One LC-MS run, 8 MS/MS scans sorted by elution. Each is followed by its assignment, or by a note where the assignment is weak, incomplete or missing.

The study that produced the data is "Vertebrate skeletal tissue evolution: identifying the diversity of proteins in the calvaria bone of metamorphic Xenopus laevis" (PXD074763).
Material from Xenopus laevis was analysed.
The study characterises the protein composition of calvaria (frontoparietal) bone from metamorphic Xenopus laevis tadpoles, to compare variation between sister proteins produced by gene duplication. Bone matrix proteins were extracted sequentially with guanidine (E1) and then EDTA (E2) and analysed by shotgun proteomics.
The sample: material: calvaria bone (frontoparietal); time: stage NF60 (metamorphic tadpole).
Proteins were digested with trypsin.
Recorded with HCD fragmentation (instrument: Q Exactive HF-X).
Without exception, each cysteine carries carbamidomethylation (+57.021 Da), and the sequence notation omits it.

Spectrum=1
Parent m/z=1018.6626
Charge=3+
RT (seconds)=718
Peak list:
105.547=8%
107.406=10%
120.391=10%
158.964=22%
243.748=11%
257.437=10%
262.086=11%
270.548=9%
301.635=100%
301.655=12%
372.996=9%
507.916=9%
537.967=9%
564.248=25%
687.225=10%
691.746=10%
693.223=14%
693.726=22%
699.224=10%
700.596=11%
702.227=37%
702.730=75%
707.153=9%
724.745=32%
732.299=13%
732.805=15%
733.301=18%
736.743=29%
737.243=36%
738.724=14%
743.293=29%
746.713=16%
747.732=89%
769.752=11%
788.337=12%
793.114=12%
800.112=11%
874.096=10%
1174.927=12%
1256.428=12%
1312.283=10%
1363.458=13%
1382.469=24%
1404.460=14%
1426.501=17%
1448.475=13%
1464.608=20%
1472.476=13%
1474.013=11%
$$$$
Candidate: no reliable match

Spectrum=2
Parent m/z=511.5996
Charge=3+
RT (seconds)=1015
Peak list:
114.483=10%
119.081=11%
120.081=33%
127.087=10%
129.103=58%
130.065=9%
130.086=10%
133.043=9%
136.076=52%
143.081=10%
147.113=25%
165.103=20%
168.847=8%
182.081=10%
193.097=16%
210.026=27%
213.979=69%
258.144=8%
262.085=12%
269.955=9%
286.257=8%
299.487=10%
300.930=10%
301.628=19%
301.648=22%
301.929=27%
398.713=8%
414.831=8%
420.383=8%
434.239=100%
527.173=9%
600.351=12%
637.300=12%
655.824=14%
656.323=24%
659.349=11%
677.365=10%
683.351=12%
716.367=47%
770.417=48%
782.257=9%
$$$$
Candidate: unassigned

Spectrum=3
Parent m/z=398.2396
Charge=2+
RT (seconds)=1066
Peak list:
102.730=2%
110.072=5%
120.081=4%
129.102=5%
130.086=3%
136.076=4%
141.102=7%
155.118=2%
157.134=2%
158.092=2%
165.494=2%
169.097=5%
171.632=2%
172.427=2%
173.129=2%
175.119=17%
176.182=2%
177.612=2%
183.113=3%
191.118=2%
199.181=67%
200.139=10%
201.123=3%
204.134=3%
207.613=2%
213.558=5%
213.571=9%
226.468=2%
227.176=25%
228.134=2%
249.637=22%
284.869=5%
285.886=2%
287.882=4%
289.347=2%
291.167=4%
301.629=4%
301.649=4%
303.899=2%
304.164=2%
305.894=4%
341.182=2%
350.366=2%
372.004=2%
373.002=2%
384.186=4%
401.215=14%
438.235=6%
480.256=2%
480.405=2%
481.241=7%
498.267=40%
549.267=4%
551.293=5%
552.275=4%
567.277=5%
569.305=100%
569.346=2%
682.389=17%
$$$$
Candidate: IIAPPER
Est. probability: 98%
Labelled peaks: 569.305 y(5); 199.181 a(2); 498.267 y(4); 227.176 b(2); 249.637 y(4) 2+; 682.389 y(6); 175.119 y(1); 401.215 y(3); 141.102 AP-CO internal; 481.241 y(4)-NH3; 169.097 AP internal; 551.293 y(5)-H2O; 384.186 y(3)-NH3; 552.275 y(5)-NH3; 480.256 y(4)-H2O; 304.164 y(2); 158.092 y(1)-NH3

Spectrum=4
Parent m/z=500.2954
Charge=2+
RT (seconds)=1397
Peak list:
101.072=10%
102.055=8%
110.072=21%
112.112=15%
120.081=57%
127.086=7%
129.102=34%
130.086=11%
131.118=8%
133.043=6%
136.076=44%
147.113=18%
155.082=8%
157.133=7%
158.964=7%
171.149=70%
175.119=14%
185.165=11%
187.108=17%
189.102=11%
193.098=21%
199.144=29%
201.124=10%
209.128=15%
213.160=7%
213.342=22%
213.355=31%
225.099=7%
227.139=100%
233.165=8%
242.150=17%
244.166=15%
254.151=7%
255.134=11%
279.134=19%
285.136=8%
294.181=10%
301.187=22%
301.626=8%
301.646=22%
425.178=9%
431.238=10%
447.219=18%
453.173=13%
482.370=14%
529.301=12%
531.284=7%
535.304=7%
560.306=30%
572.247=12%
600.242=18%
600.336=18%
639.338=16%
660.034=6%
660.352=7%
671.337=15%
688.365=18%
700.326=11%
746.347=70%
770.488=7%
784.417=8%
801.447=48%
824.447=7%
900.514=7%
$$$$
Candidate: VVLQIDNAK
Est. probability: 98%
Labelled peaks: 171.149 a(2); 801.447 y(7); 129.102 y(1)-H2O; 560.306 y(5); 199.144 b(2); 147.113 y(1); 447.219 y(4); 688.365 y(6); 671.337 y(6)-NH3; 130.086 y(1)-NH3; 201.124 y(2)-NH3; 101.072 Imm-Q; 784.417 y(7)-NH3; 900.514 y(8)

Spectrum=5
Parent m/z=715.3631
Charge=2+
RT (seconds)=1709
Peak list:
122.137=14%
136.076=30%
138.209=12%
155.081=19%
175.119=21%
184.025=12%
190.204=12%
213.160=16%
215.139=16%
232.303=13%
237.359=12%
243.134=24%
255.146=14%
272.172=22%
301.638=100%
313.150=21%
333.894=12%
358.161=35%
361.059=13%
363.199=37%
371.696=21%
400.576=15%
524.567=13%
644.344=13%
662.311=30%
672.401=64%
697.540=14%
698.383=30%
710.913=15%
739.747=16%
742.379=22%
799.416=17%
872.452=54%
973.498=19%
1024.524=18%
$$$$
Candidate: IEDVTPIPSDSTR
Est. probability: 95%
Labelled peaks: 872.452 y(8); 363.199 y(3); 358.161 b(3); 662.311 y(6); 243.134 b(2); 175.119 y(1); 973.498 y(9); 215.139 a(2)

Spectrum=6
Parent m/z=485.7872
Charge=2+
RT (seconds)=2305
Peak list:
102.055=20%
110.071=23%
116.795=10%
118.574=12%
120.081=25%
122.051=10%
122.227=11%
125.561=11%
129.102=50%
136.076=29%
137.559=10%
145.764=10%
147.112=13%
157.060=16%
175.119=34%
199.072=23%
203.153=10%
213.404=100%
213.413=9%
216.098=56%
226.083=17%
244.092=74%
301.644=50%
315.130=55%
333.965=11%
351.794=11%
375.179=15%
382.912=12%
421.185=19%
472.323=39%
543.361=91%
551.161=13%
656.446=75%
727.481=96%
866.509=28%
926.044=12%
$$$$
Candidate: NEALAALLR
Est. probability: 90%
Labelled peaks: 727.481 y(7); 543.361 y(5); 656.446 y(6); 244.092 b(2); 216.098 a(2); 315.130 b(3); 472.323 y(4); 175.119 y(1); 102.055 Imm-E; 226.083 b(2)-H2O

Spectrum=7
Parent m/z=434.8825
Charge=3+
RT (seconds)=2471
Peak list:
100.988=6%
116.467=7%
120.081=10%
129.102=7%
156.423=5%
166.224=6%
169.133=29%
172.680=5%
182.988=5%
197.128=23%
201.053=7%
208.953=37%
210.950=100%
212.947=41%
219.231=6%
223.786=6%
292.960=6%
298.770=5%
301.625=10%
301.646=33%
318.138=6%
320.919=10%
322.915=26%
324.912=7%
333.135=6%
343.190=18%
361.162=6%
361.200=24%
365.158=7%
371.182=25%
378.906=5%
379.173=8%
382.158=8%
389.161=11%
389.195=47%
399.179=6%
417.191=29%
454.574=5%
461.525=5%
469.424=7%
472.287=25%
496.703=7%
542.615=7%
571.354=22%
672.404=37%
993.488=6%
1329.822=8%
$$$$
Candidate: unidentified

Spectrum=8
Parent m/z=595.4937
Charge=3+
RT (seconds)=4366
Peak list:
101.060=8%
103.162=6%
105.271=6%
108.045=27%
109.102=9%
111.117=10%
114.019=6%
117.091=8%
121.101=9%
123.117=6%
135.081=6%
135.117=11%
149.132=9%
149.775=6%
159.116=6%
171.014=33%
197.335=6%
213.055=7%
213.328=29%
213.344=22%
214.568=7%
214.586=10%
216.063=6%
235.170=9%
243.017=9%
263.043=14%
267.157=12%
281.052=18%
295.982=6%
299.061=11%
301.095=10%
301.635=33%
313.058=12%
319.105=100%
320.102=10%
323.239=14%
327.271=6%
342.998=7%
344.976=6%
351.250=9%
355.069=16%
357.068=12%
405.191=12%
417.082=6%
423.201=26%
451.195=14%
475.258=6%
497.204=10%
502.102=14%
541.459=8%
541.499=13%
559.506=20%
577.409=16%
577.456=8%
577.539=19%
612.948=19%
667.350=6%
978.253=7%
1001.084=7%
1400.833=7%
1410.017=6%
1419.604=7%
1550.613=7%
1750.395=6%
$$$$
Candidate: no reliable match